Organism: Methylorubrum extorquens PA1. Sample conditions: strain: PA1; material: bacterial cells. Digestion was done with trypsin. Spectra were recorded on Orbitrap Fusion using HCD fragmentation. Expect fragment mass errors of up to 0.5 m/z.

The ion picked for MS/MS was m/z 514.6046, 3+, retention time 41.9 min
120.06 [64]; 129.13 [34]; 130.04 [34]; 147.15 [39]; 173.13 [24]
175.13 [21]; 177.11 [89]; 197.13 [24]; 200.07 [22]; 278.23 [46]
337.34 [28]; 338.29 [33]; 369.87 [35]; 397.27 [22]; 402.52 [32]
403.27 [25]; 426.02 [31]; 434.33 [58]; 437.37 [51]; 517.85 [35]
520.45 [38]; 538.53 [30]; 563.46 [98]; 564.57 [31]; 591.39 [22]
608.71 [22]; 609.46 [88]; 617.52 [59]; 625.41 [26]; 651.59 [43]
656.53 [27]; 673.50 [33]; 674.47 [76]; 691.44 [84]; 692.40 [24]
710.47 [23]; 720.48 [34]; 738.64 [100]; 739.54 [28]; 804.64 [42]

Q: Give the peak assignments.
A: 147.15 y1; 278.23 y2; 338.29 b3; 369.87 b7++; 434.33 y4; 437.37 b4; 538.53 b5; 563.46 y5; 564.57 y5 isotope; 591.39 b6-H2O; 609.46 b6; 691.44 y6; 692.40 y6 isotope; 710.47 a7; 804.64 y7

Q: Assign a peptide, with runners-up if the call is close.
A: LSHVTAELQEGVMK [0.99]

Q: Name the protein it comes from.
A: Chemotaxis protein CheA (KEC54_08825, A0AAX3WJD4), residues 274 to 287 (not unique: other genes encoding it, 1).